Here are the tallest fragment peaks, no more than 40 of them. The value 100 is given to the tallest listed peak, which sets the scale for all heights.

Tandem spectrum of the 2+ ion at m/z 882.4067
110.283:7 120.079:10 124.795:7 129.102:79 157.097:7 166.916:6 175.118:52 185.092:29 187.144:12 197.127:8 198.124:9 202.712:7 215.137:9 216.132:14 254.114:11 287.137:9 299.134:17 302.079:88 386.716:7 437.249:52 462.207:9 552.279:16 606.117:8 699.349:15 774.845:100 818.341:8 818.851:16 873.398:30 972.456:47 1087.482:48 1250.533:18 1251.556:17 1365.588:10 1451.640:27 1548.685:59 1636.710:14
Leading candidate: KSPSNYDSWFDYVR (99%)
Mods: none
Molecular formula: C81H110N20O25
Theoretical neutral mass: 1762.7951 Da
Stretches of unproven order: S4-N5, S8-W9, Y12-V13
Peak assignments: immonium F 120.079 | SP-CO internal 157.097 | y1 175.118 | SP internal 185.092 | b2-H2O 198.124 | b2 216.132 | PSN internal 299.134 | y3 437.249 | y4 552.279 | y5 699.349 | y12²⁺ 774.845 | y13²⁺ 818.341 | p-H2O²⁺ 873.398 | y7 972.456 | y8 1087.482 | y9 1250.533 | y11 1451.640 | y12 1548.685

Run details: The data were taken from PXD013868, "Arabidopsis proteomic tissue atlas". This sample is of Arabidopsis thaliana origin. Sample details: strain: Columbia-0; genotype: wild type. Proteolytic enzyme: trypsin. Fragment spectra were generated by HCD and measured on Q Exactive HF.